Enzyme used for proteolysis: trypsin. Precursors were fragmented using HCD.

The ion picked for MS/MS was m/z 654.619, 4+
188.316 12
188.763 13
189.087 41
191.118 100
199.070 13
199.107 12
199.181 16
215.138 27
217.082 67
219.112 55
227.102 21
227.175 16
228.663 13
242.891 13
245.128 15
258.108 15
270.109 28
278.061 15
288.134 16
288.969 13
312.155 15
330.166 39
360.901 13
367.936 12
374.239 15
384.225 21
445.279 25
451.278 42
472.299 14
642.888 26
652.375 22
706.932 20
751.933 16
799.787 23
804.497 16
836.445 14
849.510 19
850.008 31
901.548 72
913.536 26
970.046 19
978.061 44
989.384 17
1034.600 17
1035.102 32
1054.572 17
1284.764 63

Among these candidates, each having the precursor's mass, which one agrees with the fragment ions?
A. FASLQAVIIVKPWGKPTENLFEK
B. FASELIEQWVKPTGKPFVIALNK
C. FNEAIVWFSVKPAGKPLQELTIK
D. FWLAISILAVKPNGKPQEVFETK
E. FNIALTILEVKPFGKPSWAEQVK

B
Counting the matched b and y ions gives 3 for A, 15 for B, 0 for C, 1 for D and 1 for E.

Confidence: 99%
Peak assignments:
- internal SE-CO, 189.087
- a2, 191.118
- internal SE-H2O, 199.070
- internal PT, 199.107
- internal LI-CO, 199.181
- internal SE, 217.082
- b2, 219.112
- internal LI, 227.175
- internal PF, 245.128
- internal EQ, 258.108
- b3-H2O, 288.134
- internal SEL-H2O, 312.155
- internal SEL, 330.166
- y3, 374.239
- internal KPTG, 384.225
- y4, 445.279
- y8 2+, 451.278
- y12 2+, 642.888
- y17 3+, 652.375
- y13 2+, 706.932
- y21 3+, 799.787
- y7, 804.497
- y15 2+, 849.510
- y15 2+ M+1, 850.008
- y8, 901.548
- y16 2+, 913.536
- y17 2+, 978.061
- y18 2+, 1034.600
- y18 2+ M+1, 1035.102
- y12, 1284.764